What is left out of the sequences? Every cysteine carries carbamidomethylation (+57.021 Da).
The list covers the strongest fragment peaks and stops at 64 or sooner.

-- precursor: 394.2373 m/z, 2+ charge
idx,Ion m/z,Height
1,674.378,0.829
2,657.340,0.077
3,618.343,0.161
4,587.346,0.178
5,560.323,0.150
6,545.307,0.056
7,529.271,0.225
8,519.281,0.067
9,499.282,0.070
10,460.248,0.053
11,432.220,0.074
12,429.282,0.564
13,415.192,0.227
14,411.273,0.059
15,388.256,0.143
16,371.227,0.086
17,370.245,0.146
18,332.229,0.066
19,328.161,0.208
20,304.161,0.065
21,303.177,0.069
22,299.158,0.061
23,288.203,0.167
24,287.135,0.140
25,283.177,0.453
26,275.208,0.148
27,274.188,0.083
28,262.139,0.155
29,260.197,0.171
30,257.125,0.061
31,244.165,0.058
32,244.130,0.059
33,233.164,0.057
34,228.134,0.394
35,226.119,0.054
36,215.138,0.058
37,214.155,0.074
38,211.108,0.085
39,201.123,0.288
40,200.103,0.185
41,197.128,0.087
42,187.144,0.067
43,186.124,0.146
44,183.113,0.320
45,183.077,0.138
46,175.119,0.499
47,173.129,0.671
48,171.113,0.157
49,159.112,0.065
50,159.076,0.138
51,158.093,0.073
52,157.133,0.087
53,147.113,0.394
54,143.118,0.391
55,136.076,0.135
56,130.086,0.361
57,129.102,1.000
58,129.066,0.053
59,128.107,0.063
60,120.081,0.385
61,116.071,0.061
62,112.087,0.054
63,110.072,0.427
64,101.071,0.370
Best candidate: ISAQQLK (confidence 99%)
Elemental formula: C34H62N10O11 | Calculated monoisotopic mass: 786.4600 Da | Precursor error: +0.1 ppm | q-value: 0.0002 | From protein: Large ribosomal subunit protein uL16m (mrpl16, F5HIJ5) | Position in protein: 108-114 | Measured neutral mass: 786.460 Da | Order taken from the database: A3-Q4
Ions assigned:
129.102 → y1-H2O
674.378 → y6
173.129 → a2
147.113 → y1
101.071 → imm Q
130.086 → y1-NH3
183.113 → b2-H2O
201.123 → b2
415.192 → int(SAQQ)
328.161 → int(AQQ)
587.346 → y5
260.197 → y2
370.245 → y3-H2O
388.256 → y3
287.135 → int(SAQ)
371.227 → y3-NH3
499.282 → y4-NH3
244.165 → a3

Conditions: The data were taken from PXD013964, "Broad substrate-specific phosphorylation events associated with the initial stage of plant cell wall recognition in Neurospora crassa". The sample was sourced from Neurospora crassa. Experimental condition: strain: FGSC 2489; genotype: wild type; medium: Vogel's salts, pre-grown on 2% sucrose; treatment: glucomannodextrins; dose: 2 mM; time: 2 minute. The protease used was trypsin. Instrument | Q Exactive.